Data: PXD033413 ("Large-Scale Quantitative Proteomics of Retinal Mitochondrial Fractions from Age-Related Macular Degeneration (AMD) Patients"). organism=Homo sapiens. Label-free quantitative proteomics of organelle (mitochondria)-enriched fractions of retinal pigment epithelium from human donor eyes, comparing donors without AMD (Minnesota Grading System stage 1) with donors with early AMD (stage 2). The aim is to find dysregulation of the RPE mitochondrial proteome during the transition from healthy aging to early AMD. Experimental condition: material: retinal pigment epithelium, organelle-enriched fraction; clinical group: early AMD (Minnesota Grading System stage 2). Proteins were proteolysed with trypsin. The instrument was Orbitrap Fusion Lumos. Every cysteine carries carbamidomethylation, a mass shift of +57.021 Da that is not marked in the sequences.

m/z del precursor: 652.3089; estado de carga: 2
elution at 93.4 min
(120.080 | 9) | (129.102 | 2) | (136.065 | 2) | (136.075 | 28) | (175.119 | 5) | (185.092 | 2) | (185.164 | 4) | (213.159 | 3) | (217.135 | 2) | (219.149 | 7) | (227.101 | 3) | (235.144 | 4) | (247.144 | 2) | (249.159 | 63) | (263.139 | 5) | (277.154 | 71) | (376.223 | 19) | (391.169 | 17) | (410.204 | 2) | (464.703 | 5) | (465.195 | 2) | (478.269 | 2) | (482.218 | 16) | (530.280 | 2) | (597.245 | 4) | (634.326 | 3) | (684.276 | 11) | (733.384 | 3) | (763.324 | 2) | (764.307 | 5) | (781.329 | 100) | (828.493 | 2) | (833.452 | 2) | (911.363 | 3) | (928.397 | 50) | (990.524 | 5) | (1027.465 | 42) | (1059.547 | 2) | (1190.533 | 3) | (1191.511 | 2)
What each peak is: 175.119 y1 | 482.218 y3 | 597.245 y4 | 684.276 y5 | 781.329 y6 | 391.169 y6^2+ | 928.397 y7 | 464.703 y7^2+ | 1027.465 y8 | 1190.533 y9 | 277.154 b2 | 376.223 b3 | 465.195 y3-NH3 | 763.324 y6-H2O | 764.307 y6-NH3 | 911.363 y7-NH3 | 249.159 a2 | 185.092 internal-PS | 219.149 internal-VF-CO | 235.144 internal-YV-CO | 247.144 internal-VF | 263.139 internal-YV | 410.204 internal-YVF | 120.080 immonium F | 136.075 immonium Y
Suggested sequence: LYVFPSDFCR - 99%
Bond coverage: 8 of 9; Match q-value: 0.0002; Organism: Homo sapiens; Specificity: one end was not made by the enzyme